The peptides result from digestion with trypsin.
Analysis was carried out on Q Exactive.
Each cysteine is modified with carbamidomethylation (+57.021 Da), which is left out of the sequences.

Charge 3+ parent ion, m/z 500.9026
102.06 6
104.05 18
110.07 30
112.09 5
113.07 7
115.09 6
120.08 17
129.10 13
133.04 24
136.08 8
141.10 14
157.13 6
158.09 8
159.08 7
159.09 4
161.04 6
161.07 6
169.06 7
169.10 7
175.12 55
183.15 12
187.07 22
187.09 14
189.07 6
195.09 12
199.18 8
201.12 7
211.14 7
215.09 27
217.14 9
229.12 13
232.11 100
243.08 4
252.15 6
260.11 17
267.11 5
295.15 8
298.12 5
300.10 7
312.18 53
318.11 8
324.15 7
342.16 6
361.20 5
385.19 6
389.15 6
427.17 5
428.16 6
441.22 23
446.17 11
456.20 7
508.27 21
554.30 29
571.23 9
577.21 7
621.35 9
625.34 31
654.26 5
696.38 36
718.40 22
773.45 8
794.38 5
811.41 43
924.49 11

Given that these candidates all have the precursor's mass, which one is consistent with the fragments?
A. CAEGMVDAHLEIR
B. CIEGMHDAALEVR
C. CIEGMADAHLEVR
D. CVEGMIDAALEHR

D; CVEGMIDAALEHR.

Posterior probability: 0.99
Assignments: 232.11 = a2; 175.12 = y1; 312.18 = y2; 811.41 = y7; 696.38 = y6; 625.34 = y5; 110.07 = imm. H; 554.30 = y4; 133.04 = a1; 441.22 = y3; 187.07 = int EG; 104.05 = imm. M; 260.11 = b2; 229.12 = int VE; 446.17 = b4; 924.49 = y8; 158.09 = y1-NH3; 318.11 = int EGM; 295.15 = y2-NH3; 300.10 = int EGM-H2O; 169.06 = int EG-H2O; 159.08 = int EG-CO; 201.12 = int VE-CO; 577.21 = b5; 389.15 = b3; 102.06 = imm. E; 189.07 = int GM; 161.07 = int GM-CO; 428.16 = b4-H2O; 112.09 = imm. R-NH3; 267.11 = int EH; 794.38 = y7-NH3